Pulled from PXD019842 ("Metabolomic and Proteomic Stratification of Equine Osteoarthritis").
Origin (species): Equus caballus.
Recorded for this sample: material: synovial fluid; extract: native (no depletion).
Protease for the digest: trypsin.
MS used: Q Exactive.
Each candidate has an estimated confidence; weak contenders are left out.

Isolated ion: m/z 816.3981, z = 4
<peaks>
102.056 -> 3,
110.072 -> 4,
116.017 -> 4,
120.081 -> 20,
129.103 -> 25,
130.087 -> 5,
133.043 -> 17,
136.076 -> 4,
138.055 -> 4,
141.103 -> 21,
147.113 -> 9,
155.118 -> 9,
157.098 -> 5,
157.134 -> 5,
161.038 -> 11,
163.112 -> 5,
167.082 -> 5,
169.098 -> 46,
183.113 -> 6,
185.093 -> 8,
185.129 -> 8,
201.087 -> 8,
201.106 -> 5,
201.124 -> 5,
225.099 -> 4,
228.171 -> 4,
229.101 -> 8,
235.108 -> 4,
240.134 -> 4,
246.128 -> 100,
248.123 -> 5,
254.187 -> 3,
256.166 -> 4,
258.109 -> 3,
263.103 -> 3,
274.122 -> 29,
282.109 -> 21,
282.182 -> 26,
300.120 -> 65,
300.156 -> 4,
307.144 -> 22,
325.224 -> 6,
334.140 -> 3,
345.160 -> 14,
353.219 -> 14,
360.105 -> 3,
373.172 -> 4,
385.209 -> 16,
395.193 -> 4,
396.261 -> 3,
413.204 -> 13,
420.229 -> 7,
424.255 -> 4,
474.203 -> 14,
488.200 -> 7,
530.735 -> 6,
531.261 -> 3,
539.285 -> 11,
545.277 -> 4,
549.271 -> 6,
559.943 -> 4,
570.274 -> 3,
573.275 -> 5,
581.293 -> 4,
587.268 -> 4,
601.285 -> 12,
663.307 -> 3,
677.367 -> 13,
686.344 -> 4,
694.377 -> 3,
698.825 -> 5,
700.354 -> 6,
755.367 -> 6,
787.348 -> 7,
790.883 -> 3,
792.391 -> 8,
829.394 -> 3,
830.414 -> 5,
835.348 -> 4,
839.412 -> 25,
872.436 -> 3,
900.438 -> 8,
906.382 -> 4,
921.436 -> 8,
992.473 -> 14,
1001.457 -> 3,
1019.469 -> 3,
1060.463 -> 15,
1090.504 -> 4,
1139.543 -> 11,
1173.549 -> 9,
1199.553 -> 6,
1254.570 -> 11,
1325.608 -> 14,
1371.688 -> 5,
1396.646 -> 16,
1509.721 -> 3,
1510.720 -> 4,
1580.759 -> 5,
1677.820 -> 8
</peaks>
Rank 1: SPVEDVC[+57.0215]TAK[+114.0317]PRDIPVNPMC[+57.0215]IYRSSEK (prob. 0.25)
Interpreted peaks:
m/z 102.06: imm(E)
m/z 129.10: y1-H2O
m/z 130.09: y1-NH3
m/z 133.04: imm(C(cam))
m/z 136.08: imm(Y)
m/z 147.11: y1
m/z 157.10: a2
m/z 167.08: b2-H2O
m/z 185.09: b2
m/z 256.17: a3
m/z 385.21: a4
m/z 395.19: b4-H2O
m/z 413.20: b4
m/z 790.88: y13++
m/z 1173.55: y9
m/z 1580.76: y13